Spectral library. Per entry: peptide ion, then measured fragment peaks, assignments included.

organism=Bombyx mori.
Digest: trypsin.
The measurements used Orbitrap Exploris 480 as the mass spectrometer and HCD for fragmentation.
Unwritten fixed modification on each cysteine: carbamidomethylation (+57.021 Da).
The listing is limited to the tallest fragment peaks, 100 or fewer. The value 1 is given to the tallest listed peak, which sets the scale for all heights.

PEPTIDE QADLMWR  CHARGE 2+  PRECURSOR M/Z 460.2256
- 110.071  1.00
- 147.113  0.43
- 341.219  0.41
- 120.081  0.39
- 129.102  0.38
- 136.076  0.33
- 301.188  0.30
- 492.239  0.28 <y3>
- 130.086  0.25
- 366.166  0.24
- 175.119  0.22 <y1>
- 720.347  0.22 <y5>
- 361.198  0.20 <y2>
- 401.684  0.19
- 155.082  0.17
- 183.077  0.17 <b2-NH3>
- 605.323  0.17 <y4>
- 187.144  0.16
- 200.103  0.16 <b2>
- 154.098  0.15
- 204.135  0.15
- 451.222  0.15 <prec-H2O++>
- 253.094  0.14
- 337.655  0.13
- 537.243  0.12
- 323.657  0.10
- 172.108  0.09 <a2>
- 101.071  0.09 <a1>
- 102.055  0.09
- 201.124  0.08
- 357.178  0.08
- 112.076  0.08
- 167.118  0.08
- 159.092  0.07 <immonium W>
- 173.129  0.07
- 791.385  0.07 <y6>
- 344.173  0.06 <y2-NH3>
- 297.120  0.06 <b3-H2O>
- 182.093  0.06 <b2-H2O>
- 381.151  0.05
- 475.218  0.05
- 244.093  0.05
- 387.686  0.05 <y6-NH3++>
- 231.114  0.05
- 349.208  0.05
- 639.344  0.05
- 186.124  0.04
- 276.132  0.04
- 275.126  0.04
- 410.205  0.04 <b4-H2O>
- 215.140  0.04
- 792.400  0.04
- 705.366  0.04
- 363.142  0.04
- 157.134  0.04
- 167.096  0.04
- 242.150  0.04
- 234.146  0.04
- 173.092  0.04
- 779.434  0.04
- 191.118  0.04
- 260.198  0.04
- 704.383  0.04
- 298.102  0.04 <b3-NH3>
- 169.134  0.04
- 412.221  0.04
- 158.092  0.03 <y1-NH3>
- 195.088  0.03
- 127.087  0.03
- 166.049  0.03
- 441.162  0.03
- 542.237  0.03
- 219.112  0.03
- 430.213  0.03
- 352.169  0.03 <y5-NH3++>
- 541.248  0.03 <b5-H2O>
- 104.053  0.03 <immonium M>
- 539.739  0.03
- 249.124  0.03
- 802.364  0.03
- 552.312  0.03
- 195.113  0.03
- 187.110  0.03
- 354.129  0.03
- 609.368  0.03
- 197.129  0.03
- 509.248  0.03
- 209.093  0.03
- 115.087  0.03
- 183.110  0.03
- 383.194  0.03
- 233.166  0.03
- 246.181  0.03
- 229.120  0.03
- 742.347  0.03
- 480.221  0.03
- 141.103  0.03
- 133.061  0.02
- 217.135  0.02
- 129.067  0.02
ID confidence: firm

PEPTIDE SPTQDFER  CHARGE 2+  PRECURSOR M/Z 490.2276
- 288.203  1.00
- 175.119  0.57 <y1>
- 216.098  0.50
- 129.102  0.50
- 307.143  0.44
- 795.364  0.44 <y6>
- 157.097  0.27 <a2>
- 200.139  0.26
- 694.318  0.25 <y5>
- 185.092  0.25 <b2>
- 136.076  0.24
- 147.113  0.24
- 521.240  0.21
- 650.278  0.21
- 284.161  0.21
- 153.102  0.18
- 422.170  0.17
- 689.306  0.17
- 566.257  0.16 <y4>
- 110.071  0.16
- 130.087  0.16
- 763.371  0.16
- 451.231  0.15 <y3>
- 129.066  0.15
- 120.081  0.14 <immonium F>
- 638.325  0.12
- 767.374  0.12
- 157.133  0.11
- 171.077  0.10
- 677.290  0.10 <y5-NH3>
- 133.043  0.10
- 199.108  0.10
- 186.124  0.09
- 632.275  0.09
- 446.712  0.09 <y7++>
- 171.112  0.08
- 619.303  0.08
- 162.038  0.08
- 199.072  0.07
- 183.114  0.07
- 201.124  0.07
- 215.140  0.07
- 116.071  0.07
- 185.129  0.07
- 158.094  0.07 <y1-NH3>
- 188.104  0.07
- 765.366  0.07
- 524.287  0.06
- 243.136  0.06
- 316.166  0.06
- 276.067  0.06
- 778.353  0.06
- 213.088  0.06
- 522.250  0.06
- 141.103  0.06
- 258.148  0.06 <a3>
- 112.087  0.06 <immonium R-NH3>
- 198.089  0.06
- 633.290  0.05
- 359.149  0.05
- 574.282  0.05
- 472.226  0.05
- 812.380  0.05
- 173.130  0.05
- 232.113  0.05
- 113.035  0.05
- 155.119  0.05
- 276.156  0.05
- 289.135  0.05
- 649.321  0.05
- 119.082  0.05
- 271.179  0.04
- 460.242  0.04
- 333.192  0.04
- 375.137  0.04
- 248.071  0.04
- 230.114  0.04
- 171.061  0.04
- 228.135  0.04
- 719.340  0.04
- 753.314  0.04
- 181.062  0.04
- 676.327  0.04
- 732.363  0.04
- 322.191  0.04
- 287.139  0.04 <y2-NH3>
- 195.077  0.04
- 127.087  0.04
- 860.383  0.04
- 441.199  0.04
- 304.164  0.04 <y2>
- 481.224  0.04 <prec-H2O++>
- 777.359  0.04 <y6-H2O>
- 805.356  0.04
- 456.186  0.03
- 282.145  0.03
- 361.228  0.03
- 286.142  0.03 <b3>
- 239.115  0.03
- 744.334  0.03
ID confidence: firm

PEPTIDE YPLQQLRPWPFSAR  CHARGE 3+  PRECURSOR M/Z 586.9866
- 749.919  1.00 <y12++>
- 693.377  0.94 <y11++>
- 798.446  0.66 <y13++>
- 183.149  0.53 <int. PL-CO>
- 175.119  0.43 <y1>
- 271.129  0.38
- 902.527  0.34
- 789.439  0.32 <y13-H2O++>
- 629.348  0.30 <y10++>
- 274.188  0.30
- 788.427  0.29
- 860.441  0.27 <y7>
- 717.390  0.24
- 242.187  0.24
- 233.129  0.22 <a2>
- 211.145  0.21 <int. PL>
- 577.312  0.20 <y5>
- 901.518  0.19
- 244.166  0.15
- 684.865  0.15 <y11-NH3++>
- 261.124  0.14 <b2>
- 243.134  0.14
- 565.320  0.14 <y9++>
- 928.452  0.14
- 219.149  0.13
- 1016.566  0.13
- 532.632  0.12 <y13+++>
- 159.092  0.11 <immonium W>
- 201.124  0.11
- 225.124  0.10
- 384.214  0.10
- 270.182  0.10
- 829.381  0.09
- 289.159  0.09 <y5++>
- 247.145  0.09
- 261.160  0.09
- 215.139  0.08
- 684.375  0.08 <y11-H2O++>
- 197.129  0.08
- 345.217  0.08
- 1017.547  0.08
- 647.360  0.08
- 242.151  0.07 <int. LQ>
- 339.205  0.07 <int. PLQ>
- 199.181  0.07
- 569.289  0.07
- 789.929  0.07 <y13-NH3++>
- 616.345  0.06
- 233.165  0.06
- 816.461  0.06
- 158.093  0.06 <y1-NH3>
- 473.229  0.06
- 508.776  0.06 <y8++>
- 173.129  0.06
- 999.515  0.06 <y8-NH3>
- 1015.613  0.06
- 229.120  0.06
- 294.182  0.06
- 185.165  0.06
- 273.161  0.06
- 157.134  0.05
- 169.134  0.05
- 272.172  0.05
- 368.728  0.05
- 682.319  0.05
- 322.188  0.05
- 946.476  0.05
- 831.422  0.05
- 226.121  0.04
- 675.860  0.04
- 844.406  0.04
- 185.129  0.04
- 559.303  0.04 <y5-H2O>
- 338.183  0.04
- 458.252  0.04
- 228.282  0.04
- 333.191  0.04 <y3>
- 258.091  0.04
- 326.173  0.04
- 216.099  0.04
- 255.147  0.04
- 915.527  0.04
- 253.120  0.04
- 620.343  0.04 <y10-H2O++>
- 217.135  0.04
- 200.104  0.04
- 755.407  0.04
- 480.256  0.04 <y4>
- 732.402  0.04
- 207.113  0.04
- 231.114  0.04
- 526.314  0.04 <int. QQLR>
- 227.175  0.04
- 472.326  0.04
- 284.140  0.04 <int. PW>
- 843.423  0.03 <y7-NH3>
- 165.067  0.03
- 199.145  0.03
- 922.531  0.03
- 639.398  0.03
ID confidence: firm

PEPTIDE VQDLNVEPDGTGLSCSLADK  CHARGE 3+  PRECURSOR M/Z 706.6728
- 343.162  1.00 <b3>
- 781.362  0.77
- 780.358  0.65 <y7>
- 228.135  0.62 <b2>
- 708.344  0.60
- 951.467  0.49
- 213.087  0.48
- 333.177  0.40 <y3>
- 262.140  0.36 <y2>
- 950.465  0.36 <y9>
- 1322.619  0.35
- 244.091  0.34
- 698.885  0.33
- 227.176  0.32
- 553.263  0.31 <b5-NH3>
- 570.291  0.30 <b5>
- 661.812  0.28
- 270.109  0.28 <int. PDG>
- 1321.614  0.27
- 670.362  0.27
- 887.510  0.26
- 669.361  0.25 <b6>
- 442.231  0.25 <int. DLNV>
- 1109.542  0.24
- 201.124  0.24
- 693.325  0.24 <y6>
- 185.165  0.23
- 661.312  0.22
- 533.296  0.22 <y5>
- 698.392  0.22
- 199.181  0.21
- 1304.605  0.21
- 652.316  0.20
- 186.124  0.20
- 1225.567  0.19 <b12>
- 353.146  0.19
- 211.106  0.18 <b2-NH3>
- 204.135  0.18
- 1303.608  0.18
- 894.445  0.18
- 1224.562  0.18
- 185.092  0.17
- 214.117  0.17
- 229.115  0.17
- 374.245  0.17
- 245.074  0.17
- 171.113  0.16
- 219.113  0.16
- 456.247  0.16 <b4>
- 300.156  0.16 <int. LAD>
- 305.184  0.15
- 886.513  0.15
- 446.258  0.15 <y4>
- 357.177  0.15 <int. QDL>
- 454.195  0.15
- 652.807  0.14
- 327.204  0.14 <int. LNV>
- 301.190  0.13
- 1108.538  0.13 <y11>
- 348.157  0.13
- 799.406  0.12 <b7 iso1>
- 798.401  0.12 <b7>
- 209.092  0.12
- 893.445  0.12 <y8>
- 1052.515  0.12
- 325.152  0.12 <b3-H2O>
- 239.082  0.11
- 371.153  0.11
- 1091.553  0.11
- 175.119  0.11
- 510.257  0.11
- 263.088  0.11
- 525.269  0.11
- 201.088  0.11
- 1320.616  0.10 <y13>
- 513.278  0.10
- 226.083  0.10
- 509.253  0.10
- 326.132  0.10 <b3-NH3>
- 242.150  0.10
- 214.156  0.09
- 339.166  0.09
- 1001.527  0.09
- 1143.502  0.09
- 410.168  0.09
- 555.254  0.09
- 645.361  0.09
- 482.188  0.09
- 471.221  0.09 <int. QDLN>
- 248.070  0.09
- 481.184  0.08
- 197.129  0.08
- 464.178  0.08
- 216.098  0.08 <int. GTG>
- 472.214  0.08
- 1302.605  0.08 <y13-H2O>
- 482.268  0.08
- 211.085  0.08
- 1072.469  0.08
- 542.275  0.08
ID confidence: firm